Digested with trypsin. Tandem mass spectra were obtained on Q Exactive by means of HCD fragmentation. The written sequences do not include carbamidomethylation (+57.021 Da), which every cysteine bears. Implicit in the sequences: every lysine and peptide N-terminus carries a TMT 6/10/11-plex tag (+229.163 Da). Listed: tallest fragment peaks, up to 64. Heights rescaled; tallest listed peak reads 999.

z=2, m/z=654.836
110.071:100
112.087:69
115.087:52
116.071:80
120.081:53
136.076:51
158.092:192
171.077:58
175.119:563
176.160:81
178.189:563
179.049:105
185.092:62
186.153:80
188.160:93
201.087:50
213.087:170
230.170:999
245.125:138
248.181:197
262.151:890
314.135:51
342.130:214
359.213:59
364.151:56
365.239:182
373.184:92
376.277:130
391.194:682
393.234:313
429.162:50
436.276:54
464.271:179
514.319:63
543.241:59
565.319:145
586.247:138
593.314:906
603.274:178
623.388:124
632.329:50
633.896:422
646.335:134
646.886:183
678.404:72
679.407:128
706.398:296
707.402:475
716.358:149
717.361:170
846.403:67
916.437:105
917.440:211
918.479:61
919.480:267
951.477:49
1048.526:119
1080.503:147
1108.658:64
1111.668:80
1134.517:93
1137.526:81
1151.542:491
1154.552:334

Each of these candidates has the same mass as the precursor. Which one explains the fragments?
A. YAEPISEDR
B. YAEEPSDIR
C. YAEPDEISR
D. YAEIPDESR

D
Matched b and y ion counts: 6 for A, 6 for B, 7 for C and 11 for D.

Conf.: 99%
Fragment matches: cleaved tag 230.17 | b3 593.31 | y2 262.15 | y3 391.19 | y1 175.12 | b1 393.23 | b4 706.40 | int PDE 342.13 | y1-NH3 158.09 | a1 365.24 | b2 464.27 | y5 603.27 | int PD 213.09 | y6 716.36 | a3 565.32 | y5-NH3 586.25 | y2-NH3 245.13 | y8 916.44 | y3-H2O 373.18 | a4 678.40 | imm(R-NH3) 112.09 | int PD-CO 185.09 | b6 918.48 | a2 436.28 | imm(Y) 136.08 | int AE 201.09 | int PDES 429.16